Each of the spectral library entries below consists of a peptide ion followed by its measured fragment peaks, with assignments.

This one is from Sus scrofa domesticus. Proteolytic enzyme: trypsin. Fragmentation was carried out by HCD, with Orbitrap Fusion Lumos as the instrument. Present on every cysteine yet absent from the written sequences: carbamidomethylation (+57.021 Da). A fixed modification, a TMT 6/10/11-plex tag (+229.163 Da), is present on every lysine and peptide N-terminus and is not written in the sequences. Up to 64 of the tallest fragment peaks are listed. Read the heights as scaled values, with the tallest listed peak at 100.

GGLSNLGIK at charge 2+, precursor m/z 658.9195
-----
110.071 / 6
120.081 / 4
136.076 / 6
173.149 / 5
175.119 / 5
175.156 / 3
176.159 / 5
186.153 / 6
188.159 / 10
230.170 / 100 = whole tag
230.177 / 6
248.180 / 5
259.196 / 5 = a1
287.191 / 13 = b1
313.243 / 3
344.213 / 13 = b2
346.229 / 8
374.223 / 11
376.276 / 52 = y1
429.302 / 17 = a3
442.249 / 6
457.297 / 16 = b3
463.308 / 3
489.359 / 8 = y2
507.316 / 6 = y8-NH3^2+
516.334 / 5 = a4
532.308 / 12
544.329 / 13 = b4
546.381 / 28 = y3
560.303 / 15
594.348 / 12
630.377 / 9
649.913 / 3 = prec-H2O^2+
650.405 / 5 = prec-NH3^2+
695.371 / 9
723.365 / 10
741.396 / 4
743.460 / 14 = a6
757.411 / 8
771.455 / 21 = b6
773.508 / 7 = y5
782.403 / 4
792.387 / 3
810.397 / 11
828.477 / 33 = b7
860.539 / 9 = y6
913.566 / 9 = a8
941.560 / 10 = b8
943.488 / 3
959.447 / 4
959.570 / 4
1030.521 / 3
1030.643 / 5 = y8
1087.542 / 4
1087.665 / 7
1141.682 / 5
1158.581 / 7
1158.702 / 18
1159.580 / 11
1159.700 / 21
1161.589 / 5
1161.711 / 8
1162.585 / 8
1162.708 / 13
-----
Match confidence: very high

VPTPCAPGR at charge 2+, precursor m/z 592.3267
-----
110.071 / 6
158.092 / 3 = y1-NH3
171.076 / 3
173.149 / 3
175.118 / 15 = y1
175.156 / 4
176.159 / 7
176.165 / 2
181.593 / 3
186.152 / 3
188.159 / 6
199.107 / 3
229.166 / 3
230.095 / 2
230.170 / 100 = whole tag
230.176 / 7
238.118 / 3
248.180 / 3
258.090 / 6
267.108 / 3
269.160 / 4
301.243 / 27 = a1
312.166 / 12 = y3-NH3
317.202 / 3
329.127 / 9 = int. PCA
329.192 / 6 = y3
329.238 / 18 = b1
331.217 / 8
359.212 / 5
376.275 / 15
383.203 / 2 = y4-NH3
400.230 / 3 = y4
458.281 / 3
463.307 / 7
464.270 / 4
473.256 / 5
473.328 / 3
477.323 / 4
483.201 / 3 = int. PCAPG
527.228 / 3 = int. PTPCA
527.339 / 8 = b3
546.308 / 3
564.334 / 5
574.303 / 4
610.376 / 4
640.286 / 6 = y6-NH3
657.313 / 11 = y6
711.423 / 3
721.372 / 3
758.361 / 3 = y7
784.422 / 3 = b5
811.386 / 8
825.465 / 4
826.414 / 3
827.464 / 2
837.402 / 4 = y8-H2O
838.387 / 2 = y8-NH3
853.488 / 3
855.413 / 49 = y8
954.490 / 4
1025.529 / 12
1026.527 / 14
1028.547 / 3
1029.538 / 4
-----
Match confidence: very high